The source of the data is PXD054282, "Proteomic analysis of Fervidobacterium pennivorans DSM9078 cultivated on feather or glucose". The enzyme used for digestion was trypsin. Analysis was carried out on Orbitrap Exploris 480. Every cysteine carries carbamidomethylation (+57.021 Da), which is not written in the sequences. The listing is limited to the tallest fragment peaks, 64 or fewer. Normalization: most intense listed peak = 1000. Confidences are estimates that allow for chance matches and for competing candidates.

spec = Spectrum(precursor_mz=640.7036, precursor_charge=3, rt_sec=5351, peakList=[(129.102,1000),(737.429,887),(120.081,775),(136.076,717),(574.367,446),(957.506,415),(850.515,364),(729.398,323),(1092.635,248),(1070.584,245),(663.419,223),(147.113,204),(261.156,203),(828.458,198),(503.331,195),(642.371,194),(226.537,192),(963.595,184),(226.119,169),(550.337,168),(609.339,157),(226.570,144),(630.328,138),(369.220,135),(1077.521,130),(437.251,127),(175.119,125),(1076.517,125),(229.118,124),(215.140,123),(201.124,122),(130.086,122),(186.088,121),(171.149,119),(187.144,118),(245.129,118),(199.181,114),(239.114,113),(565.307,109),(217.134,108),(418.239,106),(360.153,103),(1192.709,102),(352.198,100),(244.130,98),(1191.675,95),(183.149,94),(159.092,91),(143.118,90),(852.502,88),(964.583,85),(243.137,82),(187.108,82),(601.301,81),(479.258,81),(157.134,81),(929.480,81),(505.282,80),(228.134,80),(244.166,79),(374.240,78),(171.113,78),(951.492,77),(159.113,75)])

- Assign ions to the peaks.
  147.113 = y1 +K, 503.331 = y4 +SLR, 574.367 = y5 +A, 737.429 = y6 +Y, 369.220 = y6 2+, 850.515 = y7 +L, 963.595 = y8 +L, 1092.635 = y9 +E, 630.328 = b5, 729.398 = b6 +V, 828.458 = b7 +V, 957.506 = b8 +E, 479.258 = b8 2+, 1070.584 = b9 +L, 129.102 = y1-H2O, 130.086 = y1-NH3, 201.124 = internal SL, 229.118 = internal VE, 136.076 = immonium Y

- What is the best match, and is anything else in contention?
  KVEICVVELLYASLRK
Conf.: confident
Looks chimeric with: VSGELDKIFNSYFGVSR, 3+, precursor 639.99. Ions: 175.119 = y1, 187.108 = b2, 244.130 = b3, 418.239 = y4, 565.307 = y5, 1076.517 = y9